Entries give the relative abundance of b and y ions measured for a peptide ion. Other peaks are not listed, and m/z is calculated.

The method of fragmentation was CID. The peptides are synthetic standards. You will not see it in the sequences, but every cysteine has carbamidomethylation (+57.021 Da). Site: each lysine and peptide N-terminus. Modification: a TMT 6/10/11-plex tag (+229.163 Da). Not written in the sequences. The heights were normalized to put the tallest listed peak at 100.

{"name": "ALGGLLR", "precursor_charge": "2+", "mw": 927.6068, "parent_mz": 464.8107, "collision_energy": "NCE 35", "moz": [175.12, 229.66, 288.20, 301.21, 414.29, 458.31, 471.31, 515.33, 528.33, 628.41, 641.42, 754.50], "y": [41, 1, 3, 19, 13, 4, 5, 19, 23, 26, 100, 69], "label": ["y1+", "y4++", "y2+", "b1+", "b2+", "y4+", "b3+", "y5+", "b4+", "y6+", "b5+", "b6+"]}

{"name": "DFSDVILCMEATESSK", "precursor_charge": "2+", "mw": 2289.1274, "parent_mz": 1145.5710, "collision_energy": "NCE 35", "moz": [345.20, 376.28, 463.31, 492.27, 550.34, 579.30, 679.38, 692.84, 694.32, 780.43, 793.39, 851.47, 906.48, 980.51, 1019.56, 1111.55, 1179.59, 1271.58, 1310.63, 1384.66, 1439.67, 1497.75, 1510.71, 1596.82, 1611.76, 1711.84, 1740.80, 1798.88, 1827.83, 1914.87, 1945.94], "y": [5, 6, 7, 7, 18, 6, 8, 6, 100, 17, 53, 32, 63, 24, 37, 28, 18, 40, 11, 59, 17, 28, 10, 37, 2, 5, 5, 5, 2, 2, 5], "label": ["b1+", "y1+", "y2+", "b2+", "y3+", "b3+", "y4+", "y10++", "b4+", "y5+", "b5+", "y6+", "b6+", "y7+", "b7+", "y8+", "b8+", "y9+", "b9+", "y10+", "b10+", "y11+", "b11+", "y12+", "b12+", "y13+", "b13+", "y14+", "b14+", "b15+", "y15+"]}

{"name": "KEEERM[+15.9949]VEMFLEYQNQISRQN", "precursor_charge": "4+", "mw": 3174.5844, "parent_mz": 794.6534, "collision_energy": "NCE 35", "moz": [261.12, 358.74, 417.22, 430.22, 487.78, 502.61, 504.25, 546.29, 565.83, 575.78, 587.43, 595.31, 617.34, 633.00, 639.35, 640.30, 676.02, 688.88, 696.85, 716.47, 730.37, 734.69, 745.40, 753.41, 770.38, 773.06, 777.70, 811.07, 818.93, 820.71, 845.51, 853.76, 859.44, 891.45, 892.46, 900.42, 920.46, 949.00, 949.96, 972.50, 974.56, 987.50, 1013.52, 1015.18, 1095.05, 1150.56, 1159.08, 1216.11, 1279.60], "y": [2, 2, 10, 5, 7, 2, 29, 5, 2, 7, 7, 10, 27, 24, 2, 5, 66, 7, 5, 10, 46, 12, 24, 15, 12, 100, 12, 27, 5, 5, 5, 83, 27, 73, 54, 7, 59, 12, 15, 100, 2, 12, 56, 44, 7, 5, 17, 5, 5], "label": ["y2+", "b2++", "y3+", "y7++", "b4++", "b8+++", "y4+", "b9+++", "b5++", "y9++", "b1+", "b10+++", "y5+", "b11+++", "b6++", "y10++", "b12+++", "b7++", "y11++", "b2+", "b13+++", "y17+++", "y6+", "b8++", "y12++", "b14+++", "y18+++", "b15+++", "b9++", "y19+++", "b3+", "b16+++", "y7+", "b17+++", "b10++", "y14++", "b18+++", "b11++", "y15++", "b19+++", "b4+", "y8+", "b12++", "b20+++", "b13++", "y9+", "b14++", "b15++", "y10+"]}

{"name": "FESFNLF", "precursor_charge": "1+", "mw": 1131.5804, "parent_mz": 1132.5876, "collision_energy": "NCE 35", "moz": [377.24, 506.28, 593.31, 740.38, 854.42, 967.51], "y": [6, 19, 16, 19, 89, 100], "label": ["b1+", "b2+", "b3+", "b4+", "b5+", "b6+"]}

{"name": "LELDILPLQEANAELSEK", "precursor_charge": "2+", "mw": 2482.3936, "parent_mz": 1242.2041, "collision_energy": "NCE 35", "moz": [376.28, 472.30, 505.32, 585.38, 592.35, 700.41, 705.43, 813.49, 834.48, 835.96, 905.51, 926.58, 1019.56, 1023.63, 1090.59, 1136.71, 1219.64, 1264.77, 1347.70, 1393.81, 1460.78, 1464.85, 1557.83, 1578.89, 1649.93, 1670.92, 1778.97, 1784.00, 1892.06, 1899.03], "y": [1, 12, 3, 8, 8, 75, 12, 40, 7, 4, 9, 75, 9, 4, 9, 8, 13, 3, 4, 3, 5, 3, 100, 2, 3, 16, 4, 15, 5, 3], "label": ["y1+", "b2+", "y2+", "b3+", "y3+", "b4+", "y4+", "b5+", "y5+", "y13++", "y6+", "b6+", "y7+", "b7+", "y8+", "b8+", "y9+", "b9+", "y10+", "b10+", "y11+", "b11+", "y12+", "b12+", "b13+", "y13+", "b14+", "y14+", "b15+", "y15+"]}

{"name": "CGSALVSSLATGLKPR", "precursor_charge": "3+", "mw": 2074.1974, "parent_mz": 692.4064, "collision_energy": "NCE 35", "moz": [272.17, 315.22, 371.76, 390.20, 400.27, 447.22, 450.80, 486.31, 534.25, 542.86, 586.37, 605.29, 629.43, 679.42, 718.38, 735.96, 742.51, 771.48, 799.54, 815.00, 817.44, 843.51, 900.58, 902.52, 904.48, 951.05, 971.62, 991.51, 1084.70, 1104.59, 1171.74, 1175.63, 1258.77, 1276.68, 1333.70, 1357.84, 1446.78, 1470.92], "y": [16, 7, 4, 10, 15, 9, 9, 20, 19, 20, 30, 66, 70, 23, 100, 11, 31, 21, 62, 15, 48, 59, 64, 71, 17, 49, 51, 14, 15, 4, 11, 5, 22, 2, 2, 6, 3, 2], "label": ["y2+", "y3++", "y4++", "b1+", "y5++", "b2+", "y6++", "y7++", "b3+", "y8++", "y9++", "b4+", "y3+", "y11++", "b5+", "y12++", "y4+", "y13++", "y5+", "y14++", "b6+", "y15++", "y6+", "b14++", "b7+", "b15++", "y7+", "b8+", "y8+", "b9+", "y9+", "b10+", "y10+", "b11+", "b12+", "y11+", "b13+", "y12+"]}

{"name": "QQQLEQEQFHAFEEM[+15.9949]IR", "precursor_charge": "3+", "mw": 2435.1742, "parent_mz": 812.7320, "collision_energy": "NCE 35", "moz": [288.20, 358.23, 420.70, 435.24, 456.22, 486.29, 564.28, 598.28, 614.35, 662.31, 693.32, 726.83, 727.43, 763.38, 790.86, 798.90, 840.39, 855.38, 856.47, 872.44, 911.43, 936.96, 975.95, 984.53, 1001.48, 1039.98, 1048.49, 1075.00, 1113.57, 1131.54, 1195.56, 1241.63, 1323.61, 1388.70, 1452.66, 1580.72], "y": [2, 8, 2, 8, 1, 13, 26, 11, 39, 11, 25, 2, 62, 78, 6, 49, 74, 8, 79, 25, 100, 35, 4, 70, 18, 4, 60, 11, 39, 42, 21, 37, 7, 55, 4, 2], "label": ["y2+", "b1+", "y6++", "y3+", "y7++", "b2+", "y4+", "y9++", "b3+", "y10++", "y5+", "y11++", "b4+", "b10++", "y12++", "b11++", "y6+", "y13++", "b5+", "b12++", "y7+", "b13++", "y15++", "b6+", "b14++", "y16++", "y8+", "b15++", "b7+", "b16++", "y9+", "b8+", "y10+", "b9+", "y11+", "y12+"]}